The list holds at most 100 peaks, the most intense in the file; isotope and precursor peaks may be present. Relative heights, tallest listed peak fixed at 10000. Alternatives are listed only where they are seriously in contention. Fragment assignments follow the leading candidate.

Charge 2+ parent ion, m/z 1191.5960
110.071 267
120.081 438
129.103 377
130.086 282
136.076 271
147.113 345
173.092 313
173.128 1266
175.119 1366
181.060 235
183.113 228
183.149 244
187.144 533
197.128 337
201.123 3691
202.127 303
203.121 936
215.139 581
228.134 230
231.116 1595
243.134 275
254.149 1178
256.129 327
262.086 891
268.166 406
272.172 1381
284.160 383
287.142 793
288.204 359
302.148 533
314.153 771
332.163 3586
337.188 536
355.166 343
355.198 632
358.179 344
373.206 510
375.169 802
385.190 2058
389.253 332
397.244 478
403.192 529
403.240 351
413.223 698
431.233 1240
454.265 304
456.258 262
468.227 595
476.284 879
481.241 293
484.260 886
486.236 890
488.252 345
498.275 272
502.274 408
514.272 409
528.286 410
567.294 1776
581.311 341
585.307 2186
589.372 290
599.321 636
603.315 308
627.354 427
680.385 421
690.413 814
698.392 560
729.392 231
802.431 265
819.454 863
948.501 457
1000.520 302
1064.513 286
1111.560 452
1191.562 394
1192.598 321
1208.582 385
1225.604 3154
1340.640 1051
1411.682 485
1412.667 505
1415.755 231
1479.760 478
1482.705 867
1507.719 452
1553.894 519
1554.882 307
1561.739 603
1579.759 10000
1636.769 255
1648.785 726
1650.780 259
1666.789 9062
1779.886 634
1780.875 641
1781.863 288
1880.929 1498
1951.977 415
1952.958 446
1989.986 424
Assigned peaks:
175.119  y1
288.204  y2
389.253  y3
476.284  y4
589.372  y5
690.413  y6
819.454  y7
948.501  y8
1111.560  y9
1225.604  y10
1340.640  y11
1411.682  y12
1482.705  y13
1579.759  y14
1666.789  y15
1779.886  y16
1880.929  y17
1951.977  y18
201.123  b2
332.163  b3
431.233  b4
502.274  b5
603.315  b6
802.431  y7-NH3
1208.582  y10-NH3
1561.739  y14-H2O
1648.785  y15-H2O
183.113  b2-H2O
314.153  b3-H2O
413.223  b4-H2O
484.260  b5-H2O
585.307  b6-H2O
698.392  b7-H2O
173.128  a2
403.240  a4
173.092  int(AT)
187.144  int(TI-CO)
197.128  int(TI-H2O)
203.121  int(VM-CO)
215.139  int(TI)
231.116  int(VM)
256.129  int(SPA)
373.206  int(ATIS)
136.076  imm(Y)
202.127  b2 iso1
1780.875  y16 iso1
1781.863  y16 iso2
Leading candidate: TVMVATISPAADNYEETLSTLR
Match confidence: confident
Modifications: none | Calculated mass: 2381.1784 Da | Mass error: -0.4 ppm | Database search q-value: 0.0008 | Observed mass: 2381.177 Da | Order taken from the database: T1-V2

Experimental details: Species in the dataset: Spodoptera frugiperda and Trichoplusia ni. The sample: strain: Sf21; material: cells; extract: tryptic peptides, high pH reversed-phase prefractionated; method: MaxQuant Andromeda peak list, HCD FTMS. The peptides result from digestion with trypsin. The software merged each recognised isotope cluster into one peak at charge 1.